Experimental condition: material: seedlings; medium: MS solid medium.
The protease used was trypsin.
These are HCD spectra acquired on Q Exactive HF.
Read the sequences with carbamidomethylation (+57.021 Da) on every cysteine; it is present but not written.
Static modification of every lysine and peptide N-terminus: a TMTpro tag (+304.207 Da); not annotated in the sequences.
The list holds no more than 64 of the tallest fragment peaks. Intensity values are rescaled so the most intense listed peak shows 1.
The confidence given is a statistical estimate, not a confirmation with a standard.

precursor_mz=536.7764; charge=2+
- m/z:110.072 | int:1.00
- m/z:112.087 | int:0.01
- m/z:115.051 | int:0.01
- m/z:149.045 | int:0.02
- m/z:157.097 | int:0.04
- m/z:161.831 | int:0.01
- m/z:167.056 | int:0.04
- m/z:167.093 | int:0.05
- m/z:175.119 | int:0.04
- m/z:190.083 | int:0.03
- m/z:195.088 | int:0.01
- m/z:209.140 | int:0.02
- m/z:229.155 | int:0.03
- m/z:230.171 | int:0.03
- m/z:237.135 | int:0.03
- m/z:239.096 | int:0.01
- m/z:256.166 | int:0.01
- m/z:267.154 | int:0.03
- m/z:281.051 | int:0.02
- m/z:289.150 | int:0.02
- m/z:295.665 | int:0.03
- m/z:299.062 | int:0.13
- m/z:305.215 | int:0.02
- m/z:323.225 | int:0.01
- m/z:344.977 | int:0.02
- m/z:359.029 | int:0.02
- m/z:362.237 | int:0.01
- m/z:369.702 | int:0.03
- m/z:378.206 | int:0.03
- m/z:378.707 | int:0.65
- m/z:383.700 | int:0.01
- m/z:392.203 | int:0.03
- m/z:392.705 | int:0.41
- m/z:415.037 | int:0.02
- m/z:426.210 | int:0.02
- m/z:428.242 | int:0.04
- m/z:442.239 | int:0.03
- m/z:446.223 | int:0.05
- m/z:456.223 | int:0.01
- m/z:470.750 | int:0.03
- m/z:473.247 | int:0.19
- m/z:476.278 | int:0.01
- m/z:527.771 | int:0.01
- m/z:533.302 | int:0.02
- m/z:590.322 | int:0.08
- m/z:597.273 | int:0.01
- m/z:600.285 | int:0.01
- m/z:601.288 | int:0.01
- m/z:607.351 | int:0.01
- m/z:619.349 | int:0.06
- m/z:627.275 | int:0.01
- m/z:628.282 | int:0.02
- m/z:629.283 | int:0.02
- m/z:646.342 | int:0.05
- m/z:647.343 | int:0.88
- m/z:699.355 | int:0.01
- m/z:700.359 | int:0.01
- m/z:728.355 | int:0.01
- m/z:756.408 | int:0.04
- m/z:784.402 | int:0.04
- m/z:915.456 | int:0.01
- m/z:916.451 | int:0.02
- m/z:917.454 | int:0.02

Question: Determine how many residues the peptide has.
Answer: The peptide has 11 residues.

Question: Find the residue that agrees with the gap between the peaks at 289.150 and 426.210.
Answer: The residue mass of histidine (H) is 137.059, which matches the gap of 137.060.

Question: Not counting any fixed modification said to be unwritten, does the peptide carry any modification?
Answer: None.

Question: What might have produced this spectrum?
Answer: GGGGGGHVGGG (99%)

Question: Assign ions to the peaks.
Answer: {"immonium H": 110.072, "y(2)-H2O": 115.051, "int(VG)": 157.097, "int(GH-CO)": 167.093, "y(3)": 190.083, "int(GH)": 195.088, "int(HV-CO)": 209.140, "int(HV)": 237.135, "y(4)": 289.150, "whole tag": 305.215, "b(1)": 362.237, "b(7)-H2O^2": 383.700, "b(7)^2": 392.705, "y(5)": 426.210, "b(8)^2": 442.239, "b(9)^2": 470.750, "b(3)": 476.278, "parent-H2O^2": 527.771, "b(4)": 533.302, "b(5)": 590.322, "y(8)": 597.273, "a(6)": 619.349, "b(6)": 647.343, "a(7)": 756.408, "b(7)": 784.402}

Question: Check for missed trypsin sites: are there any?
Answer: None were missed.